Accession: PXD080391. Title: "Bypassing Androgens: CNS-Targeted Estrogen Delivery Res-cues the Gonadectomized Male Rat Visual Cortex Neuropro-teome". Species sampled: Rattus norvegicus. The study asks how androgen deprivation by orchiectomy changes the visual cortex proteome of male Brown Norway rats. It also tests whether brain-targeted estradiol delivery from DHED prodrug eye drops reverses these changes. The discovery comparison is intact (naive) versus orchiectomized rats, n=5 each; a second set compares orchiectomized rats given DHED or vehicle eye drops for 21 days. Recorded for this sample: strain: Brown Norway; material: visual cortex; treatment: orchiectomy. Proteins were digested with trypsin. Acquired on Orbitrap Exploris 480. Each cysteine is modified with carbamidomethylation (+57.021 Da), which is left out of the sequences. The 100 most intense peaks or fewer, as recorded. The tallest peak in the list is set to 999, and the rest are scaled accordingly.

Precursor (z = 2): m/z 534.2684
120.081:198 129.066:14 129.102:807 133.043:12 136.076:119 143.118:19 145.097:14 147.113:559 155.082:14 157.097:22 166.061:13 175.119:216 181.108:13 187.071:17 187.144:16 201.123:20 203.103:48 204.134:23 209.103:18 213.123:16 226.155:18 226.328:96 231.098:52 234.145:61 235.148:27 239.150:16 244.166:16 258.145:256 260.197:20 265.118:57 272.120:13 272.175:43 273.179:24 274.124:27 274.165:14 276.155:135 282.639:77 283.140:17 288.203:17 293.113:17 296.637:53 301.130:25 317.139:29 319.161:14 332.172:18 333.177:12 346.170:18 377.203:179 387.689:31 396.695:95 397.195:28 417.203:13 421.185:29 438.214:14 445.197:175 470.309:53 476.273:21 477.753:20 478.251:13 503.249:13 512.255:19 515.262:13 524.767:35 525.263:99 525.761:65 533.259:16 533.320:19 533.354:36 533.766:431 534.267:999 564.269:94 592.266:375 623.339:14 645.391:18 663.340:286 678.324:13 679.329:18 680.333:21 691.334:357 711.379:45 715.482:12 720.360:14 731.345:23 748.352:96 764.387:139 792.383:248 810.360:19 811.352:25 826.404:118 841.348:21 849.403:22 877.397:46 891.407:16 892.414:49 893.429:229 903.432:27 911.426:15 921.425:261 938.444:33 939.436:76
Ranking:
#1 RCQFVTEK [confident, 99%]
Chemical formula: C45H74N14O14S
Calculated mass: 1066.5230 Da
Mass error: -0.7 ppm
Backbone bonds with an ion: 7 of 7
From protein: Fructose-bisphosphate aldolase C (Aldoc, P09117)
Location: 201-208
Organism: Rattus norvegicus
Measured neutral mass: 1066.522 Da
Order not fixed by the main ion series: none
Peaks accounted for: F immonium at 120.081, y1-H2O+ at 129.102, C(cam) immonium at 133.043, y1+ at 147.113, internal VT at 201.123, internal TE-CO at 203.103, internal TE at 231.098, y2-H2O+ at 258.145, y2+ at 276.155, b4++ at 296.637, b2+ at 317.139, b5++ at 346.170, y3+ at 377.203, b6-H2O++ at 387.689, b6++ at 396.695, b6++ iso1 at 397.195, a3+ at 417.203, b3+ at 445.197, y4+ at 476.273, p-H2O++ at 525.263, p-H2O++ iso1 at 525.761, p++ at 534.267, a4+ at 564.269, b4+ at 592.266, y5+ at 623.339, a5+ at 663.340, b5+ at 691.334, a6+ at 764.387, b6+ at 792.383, a7+ at 893.429, y7+ at 911.426, b7+ at 921.425